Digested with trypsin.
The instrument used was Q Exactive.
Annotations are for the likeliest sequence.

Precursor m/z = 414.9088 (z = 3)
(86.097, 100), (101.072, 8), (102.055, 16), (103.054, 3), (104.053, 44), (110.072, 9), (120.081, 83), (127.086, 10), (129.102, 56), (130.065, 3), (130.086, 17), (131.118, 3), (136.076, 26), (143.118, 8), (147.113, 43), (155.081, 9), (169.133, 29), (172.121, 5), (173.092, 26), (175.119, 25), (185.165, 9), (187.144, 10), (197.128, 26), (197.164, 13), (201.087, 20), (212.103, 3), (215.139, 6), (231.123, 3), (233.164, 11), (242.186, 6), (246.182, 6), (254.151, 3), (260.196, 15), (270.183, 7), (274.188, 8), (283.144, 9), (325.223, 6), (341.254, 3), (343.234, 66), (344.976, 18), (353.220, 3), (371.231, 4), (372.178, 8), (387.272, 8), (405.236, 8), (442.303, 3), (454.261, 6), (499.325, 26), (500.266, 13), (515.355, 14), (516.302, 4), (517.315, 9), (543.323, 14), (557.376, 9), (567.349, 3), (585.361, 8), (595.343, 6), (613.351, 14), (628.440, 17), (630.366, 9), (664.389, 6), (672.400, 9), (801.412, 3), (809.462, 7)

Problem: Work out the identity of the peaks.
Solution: 147.113 = y1+, 246.182 = y2+, 343.234 = y3+, 172.121 = y3++, 442.303 = y4+, 499.325 = y5+, 630.366 = y6+, 242.186 = b2+, 371.231 = b3+, 500.266 = b4+, 613.351 = b5+, 801.412 = b7+, 129.102 = y1-H2O+, 130.086 = y1-NH3+, 325.223 = y3-H2O+, 353.220 = b3-H2O+, 595.343 = b5-H2O+, 585.361 = a5+, 254.151 = internal GVP, 372.178 = internal IEE, 86.097 = imm L/I, 102.055 = imm E, 104.053 = imm M

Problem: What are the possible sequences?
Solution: {"KIEELMGVPVK": "99%"}

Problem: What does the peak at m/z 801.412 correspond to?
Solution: m/z 801.412 is b7+: the first 7 residues (KIEELMG), charge 1+.